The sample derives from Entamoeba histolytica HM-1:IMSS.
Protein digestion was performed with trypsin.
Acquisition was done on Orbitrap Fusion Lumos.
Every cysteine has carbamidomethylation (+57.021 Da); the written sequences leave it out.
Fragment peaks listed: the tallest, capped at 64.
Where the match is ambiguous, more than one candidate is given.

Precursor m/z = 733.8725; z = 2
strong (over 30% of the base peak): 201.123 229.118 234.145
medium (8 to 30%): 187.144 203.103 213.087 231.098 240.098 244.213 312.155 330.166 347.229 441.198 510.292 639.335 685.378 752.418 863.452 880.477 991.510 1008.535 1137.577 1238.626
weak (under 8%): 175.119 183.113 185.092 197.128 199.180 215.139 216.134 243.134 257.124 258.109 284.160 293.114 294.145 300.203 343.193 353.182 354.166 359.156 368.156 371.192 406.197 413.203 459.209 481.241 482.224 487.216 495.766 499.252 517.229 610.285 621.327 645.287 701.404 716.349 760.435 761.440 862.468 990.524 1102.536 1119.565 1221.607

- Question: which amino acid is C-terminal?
  Lysine [K].

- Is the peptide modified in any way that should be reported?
  No.

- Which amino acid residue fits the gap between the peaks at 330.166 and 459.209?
  The gap equals 129.043 and corresponds to glutamate (E), which has a residue mass of 129.043.

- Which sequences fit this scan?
  DLTEQQLEYLSK (99%)

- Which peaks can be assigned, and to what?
  y2 +SK 234.145, y3 +L 347.229, y4 +Y 510.292, y5 +E 639.335, y6 +L 752.418, y7 +Q 880.477, y8 +Q 1008.535, y9 +E 1137.577, y10 +T 1238.626, b2 +DL 229.118, b3 +T 330.166, b4 +E 459.209, y2-H2O 216.134, y5-H2O 621.327, y7-H2O 862.468, y7-NH3 863.452, y8-H2O 990.524, y8-NH3 991.510, y8-H2O^2 495.766, y9-H2O 1119.565, y10-NH3 1221.607, b3-H2O 312.155, b4-H2O 441.198, a2 201.123, int LT-CO 187.144, int LT-H2O 197.128, int TE-CO 203.103, int TE-H2O 213.087, int LT 215.139, int TE 231.098, int EQ-H2O 240.098, int LE 243.134, int QQ 257.124, int EQ 258.109, int EY 293.114, int QLE-H2O 353.182, int TEQ 359.156, int QLE 371.192, int LEY 406.197, int TEQQ 487.216, int EQQL 499.252